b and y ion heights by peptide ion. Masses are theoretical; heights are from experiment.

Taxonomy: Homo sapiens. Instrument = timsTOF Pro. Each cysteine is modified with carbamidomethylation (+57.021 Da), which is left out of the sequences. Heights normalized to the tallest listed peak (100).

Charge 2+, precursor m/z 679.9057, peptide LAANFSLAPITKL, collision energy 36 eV
517.28|94 b5
571.38|47 y5
642.42|49 y6
717.39|74 b7
755.50|63 y7
842.53|77 y8
989.60|100 y9

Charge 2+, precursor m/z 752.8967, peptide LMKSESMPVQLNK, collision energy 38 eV
373.23|62 b3
374.24|100 y3
460.26|48 b4
502.30|100 y4
589.30|48 b5
601.37|50 y5
698.42|54 y6
807.37|88 b7
916.49|42 y8
1003.50|53 b9
1045.53|79 y9
1131.55|47 b10
1132.57|88 y10
1244.64|72 b11

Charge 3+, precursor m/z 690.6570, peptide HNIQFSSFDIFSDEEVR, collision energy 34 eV
493.25|80 b4
532.27|59 y4
640.32|52 b5
647.30|41 y5
727.35|40 b6
734.33|45 y6
814.38|67 b7
881.40|100 y7
994.48|73 y8
1076.48|55 b9
1109.51|50 y9
1189.56|54 b10

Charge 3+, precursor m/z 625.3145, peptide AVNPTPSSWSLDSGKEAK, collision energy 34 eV
532.31|99 y5
580.31|100 b6
619.34|75 y6
647.82|22 y12++
696.34|37 y13++
734.37|62 y7
746.87|70 y14++
795.39|72 y15++
847.45|61 y8
934.48|11 y9

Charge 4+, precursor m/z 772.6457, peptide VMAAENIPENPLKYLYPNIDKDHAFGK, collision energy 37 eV
204.13|53 y2
302.15|49 b3
351.20|30 y3
373.19|90 b4
401.71|56 y7++
422.24|49 y4
559.30|48 y5
616.28|50 b6
621.32|72 y11++
674.33|14 y6
729.36|25 b7
802.42|34 y7
840.92|44 y14++
842.44|100 b15++
1010.04|32 y17++
1030.53|40 y9
1069.50|21 b10
1144.57|27 y10
1180.11|30 y20++
1241.63|31 y11
1293.67|37 y22++
1393.71|42 y24++
1404.69|38 y12

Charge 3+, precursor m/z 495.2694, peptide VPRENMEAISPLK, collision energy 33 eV
260.20|62 y2
444.28|71 y4
596.32|62 b5
628.40|100 y6
692.87|79 y12++
727.36|36 b6
856.40|45 b7
927.44|65 b8

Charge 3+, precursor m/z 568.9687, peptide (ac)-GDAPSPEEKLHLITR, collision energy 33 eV
389.25|16 y3
502.33|30 y4
505.31|3 y8++
618.36|100 y10++
639.39|20 y5
661.88|51 y11++
710.40|20 y12++
745.92|28 y13++
752.48|30 y6
880.57|12 y7
1009.62|25 y8
1138.66|7 y9
1235.71|41 y10

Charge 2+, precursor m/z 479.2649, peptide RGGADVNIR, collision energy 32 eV
457.22|28 b5
501.31|100 y4
556.28|55 b6
616.34|88 y5
670.33|48 b7
744.40|73 y7
783.41|62 b8
801.42|84 y8

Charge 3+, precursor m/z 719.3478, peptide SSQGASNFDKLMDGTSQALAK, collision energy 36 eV
331.23|98 y3
360.15|100 b4
431.19|40 b5
568.27|38 b11++
617.36|60 y6
632.26|29 b7
718.41|67 y7
775.43|85 y8
819.91|21 y15++
863.43|79 y16++
890.46|60 y9
898.95|72 y17++
927.46|68 y18++
991.49|85 y19++
1021.50|32 y10
1035.00|55 y20++
1134.58|18 y11
1262.68|32 y12

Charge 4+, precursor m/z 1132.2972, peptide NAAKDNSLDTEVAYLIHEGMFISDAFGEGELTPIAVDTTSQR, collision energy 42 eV
491.26|14 y4
500.25|53 b5
544.29|63 y10++
594.81|76 y11++
707.33|44 y6
744.39|100 y14++
803.39|73 b15++
806.40|60 y7
877.44|28 y8
928.46|42 b17++
1047.50|44 y20++
1087.57|73 y10
1160.55|16 b21++
1188.62|53 y11
1217.09|40 b22++
1301.71|52 y12
1427.17|40 b26++

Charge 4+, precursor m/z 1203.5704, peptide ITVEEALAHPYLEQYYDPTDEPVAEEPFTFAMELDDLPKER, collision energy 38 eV
529.31|47 y4
643.33|61 b6
756.41|44 b7
797.91|81 b14++
879.44|67 b15++
904.95|82 y15++
960.97|61 b16++
964.51|48 b9
969.47|61 y16++
1018.49|55 b17++
1067.01|60 b18++
1069.51|76 y18++
1117.54|45 b19++
1167.57|85 y20++
1175.05|100 b20++
1232.09|66 y21++
1239.57|68 b21++
1337.63|49 b23++
1388.65|65 y24++
1446.17|50 y25++
1609.23|41 y27++

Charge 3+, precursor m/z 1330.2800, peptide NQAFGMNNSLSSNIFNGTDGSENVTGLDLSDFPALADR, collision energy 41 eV
642.36|56 y6
789.43|48 y7
852.43|25 y16++
904.45|75 y8
991.48|58 y9
1077.48|12 b10
1104.57|50 y10
1219.60|23 y11
1251.54|100 b12